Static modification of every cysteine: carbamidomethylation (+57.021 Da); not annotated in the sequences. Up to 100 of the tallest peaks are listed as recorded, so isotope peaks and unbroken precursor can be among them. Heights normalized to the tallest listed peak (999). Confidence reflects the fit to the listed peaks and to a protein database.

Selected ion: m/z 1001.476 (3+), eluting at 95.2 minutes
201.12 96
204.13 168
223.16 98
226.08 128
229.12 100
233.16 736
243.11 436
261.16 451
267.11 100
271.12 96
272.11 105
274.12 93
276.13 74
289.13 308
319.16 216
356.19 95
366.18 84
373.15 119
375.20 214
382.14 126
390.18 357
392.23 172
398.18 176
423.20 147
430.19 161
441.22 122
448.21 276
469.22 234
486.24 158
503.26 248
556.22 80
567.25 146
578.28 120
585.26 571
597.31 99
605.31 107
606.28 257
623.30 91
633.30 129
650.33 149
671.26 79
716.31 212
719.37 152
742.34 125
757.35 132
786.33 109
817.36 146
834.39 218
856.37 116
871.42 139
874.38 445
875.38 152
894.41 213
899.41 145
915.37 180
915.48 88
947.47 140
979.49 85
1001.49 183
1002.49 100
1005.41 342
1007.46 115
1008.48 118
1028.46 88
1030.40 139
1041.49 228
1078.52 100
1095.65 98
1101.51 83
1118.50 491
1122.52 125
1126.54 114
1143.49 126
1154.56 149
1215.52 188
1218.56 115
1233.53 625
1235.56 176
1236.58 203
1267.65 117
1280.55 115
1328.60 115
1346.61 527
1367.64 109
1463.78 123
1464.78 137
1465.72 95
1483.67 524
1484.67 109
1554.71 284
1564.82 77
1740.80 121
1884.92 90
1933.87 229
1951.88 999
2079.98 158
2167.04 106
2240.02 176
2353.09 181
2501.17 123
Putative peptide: FLNQFICKPNWAHIDLMGTMHEDGK
Estimated confidence: very high, 99%
Modified residues: only the fixed ones | Elemental formula: C134H200N36O37S3 | Monoisotopic mass: 3001.4037 Da | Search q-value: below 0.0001 | From protein: Cytosol aminopeptidase domain-containing protein (g.36720, A0A1B6EUW7) | Stretches of unproven order: F1-L2, P9-N10, G24-K25
Peak labels: 201.12 (int(ID-CO)), 204.13 (y2), 229.12 (int(ID)), 233.16 (a2), 243.11 (int(NQ)), 261.16 (b2), 267.11 (int(HE)), 274.12 (int(IC)), 276.13 (int(QF)), 289.13 (int(CK)), 319.16 (y3), 356.19 (int(LNQ)), 366.18 (int(HID)), 375.20 (b3), 382.14 (int(HED)), 390.18 (int(NQF)), 398.18 (int(PNW)), 430.19 (y4-H2O), 448.21 (y4), 469.22 (int(PNWA)), 486.24 (b4-NH3), 503.26 (b4), 567.25 (y5-H2O), 585.26 (y5), 606.28 (int(PNWAH)), 633.30 (b5-NH3), 650.33 (b5), 716.31 (y6), 719.37 (int(PNWAHI)), 742.34 (y13(2+)), 817.36 (y7), 856.37 (y8-H2O), 874.38 (y8), 875.38 (y8 13C), 1005.41 (y9), 1118.50 (y10), 1215.52 (y11-H2O), 1233.53 (y11), 1328.60 (y12-H2O), 1346.61 (y12), 1483.67 (y13), 1484.67 (y13 13C), 1554.71 (y14), 1740.80 (y15), 1884.92 (b15), 1933.87 (y17-H2O), 1951.88 (y17), 2079.98 (y18), 2240.02 (y19), 2353.09 (y20)

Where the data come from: Sample conditions: organism: Cuerna striata; material: spermatostyles (pooled from several males); extract: SDS-PAGE gel slice, in-gel tryptic digest; fraction: gel slice 3. The protein sample was treated with trypsin for digestion. Instrument | Orbitrap Fusion Lumos.